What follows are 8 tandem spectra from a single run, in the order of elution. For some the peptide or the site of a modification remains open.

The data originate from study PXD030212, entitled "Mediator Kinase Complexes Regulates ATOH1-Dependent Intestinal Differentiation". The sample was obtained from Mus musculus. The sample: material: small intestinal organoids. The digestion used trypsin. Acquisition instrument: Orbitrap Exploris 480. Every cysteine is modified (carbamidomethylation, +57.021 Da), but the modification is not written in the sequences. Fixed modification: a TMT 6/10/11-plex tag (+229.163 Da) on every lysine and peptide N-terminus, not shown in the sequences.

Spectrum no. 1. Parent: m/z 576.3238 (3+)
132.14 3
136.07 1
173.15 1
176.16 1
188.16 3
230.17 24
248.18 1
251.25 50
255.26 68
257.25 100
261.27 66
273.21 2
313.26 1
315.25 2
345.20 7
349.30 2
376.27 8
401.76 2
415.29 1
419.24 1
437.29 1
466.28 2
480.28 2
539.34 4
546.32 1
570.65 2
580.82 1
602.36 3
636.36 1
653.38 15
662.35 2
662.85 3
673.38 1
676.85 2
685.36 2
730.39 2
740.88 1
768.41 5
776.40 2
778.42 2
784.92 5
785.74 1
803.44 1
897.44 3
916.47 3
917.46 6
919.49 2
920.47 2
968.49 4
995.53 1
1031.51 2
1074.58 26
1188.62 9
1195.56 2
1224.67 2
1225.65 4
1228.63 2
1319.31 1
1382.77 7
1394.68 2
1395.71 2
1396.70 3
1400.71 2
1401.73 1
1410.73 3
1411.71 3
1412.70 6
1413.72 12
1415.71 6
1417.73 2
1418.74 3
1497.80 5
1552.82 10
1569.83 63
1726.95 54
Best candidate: N(deam)GKAEDNYK
Posterior probability: 0.90
Close rivals: none
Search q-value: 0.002
Order taken from the database: G2-K3
Annotation: 1726.95: precursor; 1074.58: b6; 230.17: whole tag; 653.38: y3; 1188.62: b7; 376.27: y1; 1382.77: y8; 345.20: b1; 768.41: y4; 968.49: y6; 539.34: y2; 897.44: y5; 480.28: b5^2; 570.65: precursor-17^3; 136.07: immonium Y; 636.36: y3-17

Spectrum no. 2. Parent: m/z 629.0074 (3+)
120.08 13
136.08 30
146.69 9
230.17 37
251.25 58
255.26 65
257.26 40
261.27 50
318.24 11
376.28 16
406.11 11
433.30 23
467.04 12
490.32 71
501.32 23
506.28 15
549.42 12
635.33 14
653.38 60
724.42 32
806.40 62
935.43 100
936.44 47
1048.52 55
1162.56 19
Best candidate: Q(deam)FQGDQ(deam)LLAYGGK
Posterior probability: 0.75
Close rivals: Q(deam)FQ(deam)GDQLLAYGGK, 0.20
The fragments leave the site open.
Annotation under the best match: 935.43: b6; 490.32: y3; 806.40: b5; 653.38: y4; 1048.52: b7; 230.17: whole tag; 724.42: y5; 136.08: immonium Y; 433.30: y2; 376.28: y1; 506.28: b2; 120.08: immonium F

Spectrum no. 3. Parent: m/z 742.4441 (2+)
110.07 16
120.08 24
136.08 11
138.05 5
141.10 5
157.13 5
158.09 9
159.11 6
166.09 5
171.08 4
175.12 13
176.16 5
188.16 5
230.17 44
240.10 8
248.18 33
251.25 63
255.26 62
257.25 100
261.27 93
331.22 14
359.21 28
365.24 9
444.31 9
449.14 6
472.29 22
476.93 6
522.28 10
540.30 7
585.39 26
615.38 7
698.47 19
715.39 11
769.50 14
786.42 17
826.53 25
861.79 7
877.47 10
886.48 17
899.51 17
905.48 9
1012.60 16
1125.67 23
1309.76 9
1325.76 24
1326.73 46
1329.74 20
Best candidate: Q(deam)LLLAGLQNAGR
Posterior probability: 0.99
Close rivals: none
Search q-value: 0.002
Order taken from the database: L7-G11
Annotation: 230.17: whole tag; 359.21: b1; 585.39: b3; 826.53: b6; 1125.67: y11; 472.29: b2; 698.47: b4; 786.42: y8; 899.51: y9; 1012.60: y10; 331.22: a1; 769.50: b5; 175.12: y1; 715.39: y7; 158.09: y1-17; 444.31: a2; 1309.76: b11

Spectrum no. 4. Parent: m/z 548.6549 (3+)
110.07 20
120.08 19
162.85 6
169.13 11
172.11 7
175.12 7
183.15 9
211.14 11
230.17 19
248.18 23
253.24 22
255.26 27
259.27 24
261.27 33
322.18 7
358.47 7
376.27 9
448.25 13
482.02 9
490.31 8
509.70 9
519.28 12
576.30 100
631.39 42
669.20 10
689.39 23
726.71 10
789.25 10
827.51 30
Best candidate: MSAGLQPVPIVFR
Posterior probability: 0.99
Close rivals: none
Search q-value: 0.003
Order taken from the database: M1-S2, P7-V8, P9-V11
Annotation: 576.30: b4; 631.39: y5; 827.51: y7; 689.39: b5; 230.17: whole tag; 120.08: immonium F; 448.25: b2; 519.28: b3; 211.14: int. PI; 183.15: int. PI-28; 175.12: y1; 322.18: y2

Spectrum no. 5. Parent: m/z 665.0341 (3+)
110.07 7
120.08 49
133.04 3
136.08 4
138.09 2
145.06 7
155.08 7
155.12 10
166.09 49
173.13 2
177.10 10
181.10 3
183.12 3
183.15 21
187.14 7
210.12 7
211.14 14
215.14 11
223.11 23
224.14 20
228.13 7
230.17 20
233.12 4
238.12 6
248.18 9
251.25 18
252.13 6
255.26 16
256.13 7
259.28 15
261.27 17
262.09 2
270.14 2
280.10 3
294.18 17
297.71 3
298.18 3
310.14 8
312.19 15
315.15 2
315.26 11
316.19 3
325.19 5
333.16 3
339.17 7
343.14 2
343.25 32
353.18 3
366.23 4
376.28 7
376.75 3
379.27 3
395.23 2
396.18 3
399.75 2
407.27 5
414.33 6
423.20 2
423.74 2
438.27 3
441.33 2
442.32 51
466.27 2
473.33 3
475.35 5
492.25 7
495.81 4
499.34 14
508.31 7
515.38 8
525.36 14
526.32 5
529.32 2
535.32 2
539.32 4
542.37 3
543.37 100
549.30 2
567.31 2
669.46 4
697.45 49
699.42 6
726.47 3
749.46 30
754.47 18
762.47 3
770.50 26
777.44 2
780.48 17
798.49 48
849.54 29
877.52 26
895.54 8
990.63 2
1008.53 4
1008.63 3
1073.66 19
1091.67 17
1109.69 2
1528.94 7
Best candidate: LVTPTGPLTLTCTVSGF
Posterior probability: 0.70
Close rivals: LVTPTPGLTLTCTVSGF, 0.05
These differ by one swap of neighbours.
Annotation under the best match: 543.37: b3; 442.32: b2; 166.09: y1; 120.08: immonium F; 798.49: b6; 343.25: b1; 770.50: a6; 223.11: y2; 183.15: int. PL-28; 230.17: whole tag; 294.18: int. PLT-18; 780.48: b6-18; 1091.67: b9-18; 312.19: int. PLT; 211.14: int. PL; 525.36: b3-18; 315.26: a1; 215.14: int. LT; 310.14: y3; 895.54: b7; 515.38: a3; 492.25: y5-18; 155.08: int. GP; 145.06: int. SG; 256.13: int. PTG; 187.14: int. LT-28; 414.33: a2; 238.12: int. PTG-18; 353.18: int. PTGP; 316.19: int. TLT; 133.04: immonium C(cam); 298.18: int. VTP; 1008.63: b8; 466.27: int. PTGPL; 567.31: int. PTGPLT; 262.09: int. TC; 990.63: b8-18; 1109.69: b9

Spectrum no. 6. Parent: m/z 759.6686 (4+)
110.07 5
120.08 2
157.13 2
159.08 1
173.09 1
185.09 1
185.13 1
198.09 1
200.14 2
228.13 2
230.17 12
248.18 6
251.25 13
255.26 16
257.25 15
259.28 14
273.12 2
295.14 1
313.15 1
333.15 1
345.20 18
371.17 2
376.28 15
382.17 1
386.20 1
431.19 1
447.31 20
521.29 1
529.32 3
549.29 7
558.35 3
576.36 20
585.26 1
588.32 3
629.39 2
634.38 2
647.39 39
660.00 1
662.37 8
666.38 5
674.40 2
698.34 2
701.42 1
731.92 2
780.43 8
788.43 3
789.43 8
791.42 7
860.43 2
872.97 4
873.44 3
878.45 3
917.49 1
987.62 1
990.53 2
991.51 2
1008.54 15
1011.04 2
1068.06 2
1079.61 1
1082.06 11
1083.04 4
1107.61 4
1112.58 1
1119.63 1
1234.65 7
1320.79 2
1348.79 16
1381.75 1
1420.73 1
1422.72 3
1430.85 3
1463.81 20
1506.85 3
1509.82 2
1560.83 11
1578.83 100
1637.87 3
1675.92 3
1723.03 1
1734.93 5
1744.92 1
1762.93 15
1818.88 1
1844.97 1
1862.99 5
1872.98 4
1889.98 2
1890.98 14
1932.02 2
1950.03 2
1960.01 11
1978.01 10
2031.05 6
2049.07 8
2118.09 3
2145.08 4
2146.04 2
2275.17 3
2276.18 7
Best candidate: N(deam)GFIQ(deam)SLKDDPSQSANLLAEAK
Posterior probability: 0.99
Close rivals: none
Order taken from the database: G2-F3, L7-K8, P11-S12
Annotation: 1578.83: b10; 647.39: y4; 1463.81: b9; 447.31: y2; 576.36: y3; 345.20: b1; 1348.79: b8; 376.28: y1; 1762.93: b12; 1890.98: b13; 230.17: whole tag; 1560.83: b10-18; 1960.01: b14-18; 1082.06: b16^2; 1978.01: b14; 2049.07: b15; 662.37: b4; 2276.18: b17; 791.42: b5; 549.29: b3; 2031.05: b15-18; 1862.99: a13; 1734.93: a12; 666.38: b8-17^2; 1872.98: b13-18; 872.97: b12-18^2; 2145.08: b16-18; 588.32: int. KDD; 878.45: b6; 558.35: y3-18; 120.08: immonium F; 1320.79: a8; 860.43: b6-18; 200.14: int. NL-28; 1950.03: a14; 629.39: y4-18; 273.12: int. SAN; 157.13: int. LA-28; 634.38: a4; 228.13: int. NL; 1744.92: b12-18; 313.15: int. PSQ; 159.08: int. SA; 185.13: int. LA; 521.29: a3; 1079.61: y16^2; 585.26: int. PSQSAN; 185.09: int. PS; 386.20: int. SANL; 295.14: int. PSQ-18

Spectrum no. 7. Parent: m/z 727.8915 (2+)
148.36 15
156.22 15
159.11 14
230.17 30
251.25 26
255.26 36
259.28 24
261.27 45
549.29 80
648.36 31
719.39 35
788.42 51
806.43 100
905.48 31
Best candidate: GFDVASVMSVTL
Posterior probability: 0.90
Close rivals: none
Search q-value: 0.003
Order taken from the database: G1-D3, V7-L12
Annotation: 806.43: b6; 549.29: b3; 788.42: b6-18; 719.39: b5; 648.36: b4; 230.17: whole tag

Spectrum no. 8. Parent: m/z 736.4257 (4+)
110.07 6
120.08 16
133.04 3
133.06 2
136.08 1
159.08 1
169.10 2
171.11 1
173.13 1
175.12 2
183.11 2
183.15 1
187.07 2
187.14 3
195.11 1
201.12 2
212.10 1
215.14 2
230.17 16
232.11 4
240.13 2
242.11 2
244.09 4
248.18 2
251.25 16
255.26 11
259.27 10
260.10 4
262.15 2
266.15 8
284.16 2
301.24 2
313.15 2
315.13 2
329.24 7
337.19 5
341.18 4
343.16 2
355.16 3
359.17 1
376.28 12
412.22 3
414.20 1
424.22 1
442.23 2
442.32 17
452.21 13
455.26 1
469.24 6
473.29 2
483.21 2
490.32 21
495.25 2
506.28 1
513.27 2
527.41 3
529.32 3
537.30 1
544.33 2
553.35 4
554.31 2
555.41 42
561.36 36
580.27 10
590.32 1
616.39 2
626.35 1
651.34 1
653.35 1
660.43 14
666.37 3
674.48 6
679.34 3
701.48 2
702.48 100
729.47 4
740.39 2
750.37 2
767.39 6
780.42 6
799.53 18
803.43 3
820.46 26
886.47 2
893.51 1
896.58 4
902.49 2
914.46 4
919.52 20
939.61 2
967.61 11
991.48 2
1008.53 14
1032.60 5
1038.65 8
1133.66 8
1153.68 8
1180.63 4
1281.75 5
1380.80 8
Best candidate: VLIFPPAADQVATGTVTIVCVANK
Posterior probability: 0.99
Close rivals: none
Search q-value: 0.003
Order taken from the database: A12-V16
Annotation: 702.48: b4; 555.41: b3; 561.36: y3; 820.46: y5; 490.32: y2; 919.52: y6; 799.53: b5; 442.32: b2; 120.08: immonium F; 230.17: whole tag; 660.43: y4; 452.21: int. PPAAD; 376.28: y1; 967.61: b7; 580.27: int. PPAADQ; 1380.80: b11; 1153.68: b9; 1133.66: y8; 1038.65: b8; 266.15: int. PPA; 329.24: b1; 674.48: a4; 337.19: int. PPAA; 1281.75: b10; 1032.60: y7; 232.11: int. VC-28; 244.09: int. DQ; 896.58: b6; 260.10: int. VC; 803.43: y5-17; 527.41: a3; 133.04: immonium C(cam); 187.14: int. TI-28; 240.13: int. PAA; 215.14: int. TI; 183.11: int. TV-18; 201.12: int. TV; 315.13: int. ADQ; 187.07: int. AD; 169.10: int. PA; 301.24: a1; 544.33: y3-17; 343.16: int. DQV; 902.49: y6-17; 195.11: int. PP; 414.20: int. ADQV; 159.08: int. TG; 359.17: int. VCV; 173.13: int. TV-28; 171.11: int. VA